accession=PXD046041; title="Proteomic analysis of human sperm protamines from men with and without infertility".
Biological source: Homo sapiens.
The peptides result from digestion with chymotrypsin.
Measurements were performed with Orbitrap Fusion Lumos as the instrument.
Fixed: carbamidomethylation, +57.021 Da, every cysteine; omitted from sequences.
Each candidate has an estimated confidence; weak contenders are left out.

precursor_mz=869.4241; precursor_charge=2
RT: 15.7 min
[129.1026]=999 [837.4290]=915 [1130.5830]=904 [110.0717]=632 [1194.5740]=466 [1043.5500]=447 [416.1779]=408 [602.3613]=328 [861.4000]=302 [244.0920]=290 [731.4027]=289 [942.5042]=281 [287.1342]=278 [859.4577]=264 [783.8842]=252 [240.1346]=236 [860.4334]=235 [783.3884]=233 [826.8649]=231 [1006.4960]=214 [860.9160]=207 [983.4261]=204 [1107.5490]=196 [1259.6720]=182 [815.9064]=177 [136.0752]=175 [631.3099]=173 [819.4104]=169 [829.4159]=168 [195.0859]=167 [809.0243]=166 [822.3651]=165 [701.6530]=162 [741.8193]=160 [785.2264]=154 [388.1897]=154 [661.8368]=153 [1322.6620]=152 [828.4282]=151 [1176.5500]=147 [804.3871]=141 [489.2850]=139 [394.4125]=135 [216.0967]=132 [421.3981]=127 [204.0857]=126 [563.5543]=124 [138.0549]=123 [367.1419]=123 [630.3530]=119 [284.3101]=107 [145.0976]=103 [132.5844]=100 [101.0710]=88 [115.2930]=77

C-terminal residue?
It is leucine or isoleucine (L/I).

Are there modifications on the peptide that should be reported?
Yes. Mods: oxidation on M8.

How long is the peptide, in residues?
15 amino acid residues.

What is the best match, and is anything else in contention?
{"TANEKSTM[+15.9949]QELNSRL": 0.99}

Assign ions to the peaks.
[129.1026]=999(unknown) [837.4290]=915(prec-64(2+)) [1130.5830]=904(y10-64) [110.0717]=632(unknown) [1194.5740]=466(y10) [1043.5500]=447(y9-64) [416.1779]=408(b4) [602.3613]=328(y5) [861.4000]=302(unknown) [244.0920]=290(unknown) [731.4027]=289(y6) [942.5042]=281(y8-64) [287.1342]=278(b3) [859.4577]=264(y7) [783.8842]=252(y13(2+) iso1) [240.1346]=236(unknown) [860.4334]=235(prec-18(2+)) [783.3884]=233(y13(2+)) [826.8649]=231(unknown) [1006.4960]=214(y8) [860.9160]=207(prec-17(2+)) [983.4261]=204(unknown) [1107.5490]=196(y9) [1259.6720]=182(unknown) [815.9064]=177(unknown) [136.0752]=175(unknown) [631.3099]=173(b6) [819.4104]=169(unknown) [829.4159]=168(unknown) [195.0859]=167(unknown) [809.0243]=166(unknown) [822.3651]=165(unknown) [701.6530]=162(unknown) [741.8193]=160(unknown) [785.2264]=154(unknown) [388.1897]=154(unknown) [661.8368]=153(y11(2+)) [1322.6620]=152(y11) [828.4282]=151(unknown) [1176.5500]=147(y10-18) [804.3871]=141(unknown) [489.2850]=139(y4) [394.4125]=135(unknown) [216.0967]=132(unknown) [421.3981]=127(unknown) [204.0857]=126(unknown) [563.5543]=124(unknown) [138.0549]=123(unknown) [367.1419]=123(unknown) [630.3530]=119(unknown) [284.3101]=107(unknown) [145.0976]=103(a2) [132.5844]=100(unknown) [101.0710]=88(immonium Q) [115.2930]=77(unknown)

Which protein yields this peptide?
Keratin, type I cytoskeletal 9 (KRT9, P35527), residues 150 to 164.

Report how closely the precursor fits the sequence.
-1.5 ppm, based on a calculated m/z of 869.4254.

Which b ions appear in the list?
b3, b4 and b6.

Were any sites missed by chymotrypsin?
The enzyme failed to cut after L11, giving a count of 1.